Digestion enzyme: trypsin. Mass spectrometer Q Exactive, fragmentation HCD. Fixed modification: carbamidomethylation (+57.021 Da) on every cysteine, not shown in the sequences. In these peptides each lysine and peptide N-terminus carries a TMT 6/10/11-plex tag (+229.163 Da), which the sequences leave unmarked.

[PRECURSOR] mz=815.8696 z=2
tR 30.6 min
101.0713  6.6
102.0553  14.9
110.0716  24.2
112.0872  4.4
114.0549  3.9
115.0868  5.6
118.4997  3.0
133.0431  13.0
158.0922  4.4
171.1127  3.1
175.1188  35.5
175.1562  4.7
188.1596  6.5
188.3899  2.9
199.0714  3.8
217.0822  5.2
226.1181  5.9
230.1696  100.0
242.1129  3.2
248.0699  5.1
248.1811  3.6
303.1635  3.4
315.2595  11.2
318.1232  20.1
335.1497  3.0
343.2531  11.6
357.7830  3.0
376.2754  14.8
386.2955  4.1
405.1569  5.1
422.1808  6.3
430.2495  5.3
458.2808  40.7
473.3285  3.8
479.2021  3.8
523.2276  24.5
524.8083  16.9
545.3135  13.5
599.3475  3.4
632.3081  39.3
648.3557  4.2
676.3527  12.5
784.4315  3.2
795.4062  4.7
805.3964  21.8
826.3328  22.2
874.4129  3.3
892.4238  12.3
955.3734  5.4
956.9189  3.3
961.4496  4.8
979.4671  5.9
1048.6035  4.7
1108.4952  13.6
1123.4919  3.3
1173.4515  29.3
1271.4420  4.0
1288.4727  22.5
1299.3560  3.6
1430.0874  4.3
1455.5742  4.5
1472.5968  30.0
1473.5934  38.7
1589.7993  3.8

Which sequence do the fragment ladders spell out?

The precursor ion at m/z 815.8696 carries charge 2+, so its neutral mass is 1629.725 Da.

Stepping through the y ions from the C-terminus, beginning from water plus a proton (19.018):
y1 175.1188: +156.1010 = R
y2 335.1497: +160.0309 = C(+57.02)
y3 422.1808: +87.0311 = S
y4 523.2276: +101.0468 = T
y 826.3328: +303.1052 = a gap, left open
y 955.3734: +129.0406 = E
y 1173.4515: +218.0781 = possibly A + M(+15.99), or M + S (order not shown)
y 1288.4727: +115.0212 = D
Taking the last y ion from MH+ leaves 342.26 = L/I with the terminal +229.16

For the b series, read from the N-terminus and start from a proton (1.007):
b1 343.2531: +342.2458 = L/I with the terminal +229.16
b2 458.2808: +115.0277 = D
b3 545.3135: +87.0327 = S
b4 676.3527: +131.0392 = M
b5 805.3964: +129.0437 = E
b6 892.4238: +87.0274 = S
b7 979.4671: +87.0433 = S
b8 1108.4952: +129.0281 = E

The spectrum is assigned to LDSMESSETSCR, calculated mass 1629.718 Da. The steps do not tell L from I, so the letters chosen there are not shown by the ladders.

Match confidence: very strong, 99%
Annotation:
102.0553 E immonium
112.0872 R-NH3 immonium
133.0431 C(cam) immonium
158.0922 y1-NH3+
175.1188 y1+
199.0714 ES-H2O internal
217.0822 ES internal
230.1696 cleaved tag
248.0699 SC internal
315.2595 a1+
318.1232 y2-NH3+
335.1497 y2+
343.2531 b1+
405.1569 y3-NH3+
422.1808 y3+
458.2808 b2+
523.2276 y4+
545.3135 b3+
648.3557 a4+
676.3527 b4+
805.3964 b5+
826.3328 y7+
874.4129 b6-H2O+
892.4238 b6+
955.3734 y8+
961.4496 b7-H2O+
979.4671 b7+
1108.4952 b8+
1173.4515 y10+
1271.4420 y11-NH3+
1288.4727 y11+